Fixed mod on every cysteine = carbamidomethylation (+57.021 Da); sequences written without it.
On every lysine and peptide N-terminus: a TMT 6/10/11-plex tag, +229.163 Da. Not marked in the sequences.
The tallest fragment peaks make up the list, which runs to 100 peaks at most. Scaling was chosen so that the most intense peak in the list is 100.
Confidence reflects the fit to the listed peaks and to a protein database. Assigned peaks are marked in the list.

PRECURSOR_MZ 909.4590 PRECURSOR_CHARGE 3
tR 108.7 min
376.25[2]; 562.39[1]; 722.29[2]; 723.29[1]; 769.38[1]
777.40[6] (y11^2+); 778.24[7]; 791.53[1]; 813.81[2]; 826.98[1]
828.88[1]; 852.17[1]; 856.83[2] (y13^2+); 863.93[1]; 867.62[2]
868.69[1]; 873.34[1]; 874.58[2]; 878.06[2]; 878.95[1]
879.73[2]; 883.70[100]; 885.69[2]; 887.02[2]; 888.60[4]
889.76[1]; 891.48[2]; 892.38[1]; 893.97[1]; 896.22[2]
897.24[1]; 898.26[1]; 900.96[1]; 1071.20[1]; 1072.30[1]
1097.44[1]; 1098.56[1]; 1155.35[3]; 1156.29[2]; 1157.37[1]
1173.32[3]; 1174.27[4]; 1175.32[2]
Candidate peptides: {"LLLEETSSAPQEQYGECGEK": "very likely, 90%"}
Molecular formula: C111[13C]8H190N26[15N]2O42S | Theoretical neutral mass: 2725.3522 Da | Matched intensity: 5% | Backbone bonds with an ion: 2 of 19 | Stretches of unproven order: L1-S7, S8-A9, P10-K20

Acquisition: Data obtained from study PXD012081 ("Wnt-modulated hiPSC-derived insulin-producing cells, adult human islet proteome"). Organism of origin: Homo sapiens. The sample: run type: fraction series; material: hiPSC-derived pancreatic endocrine cells and adult pancreatic islets (mixed in TMT pool); extract: basic pH reversed-phase peptide fraction. Proteolysis was carried out with trypsin. MS instrument: Orbitrap Fusion | fragmentation: CID. Expect fragment mass errors of up to 0.5 m/z.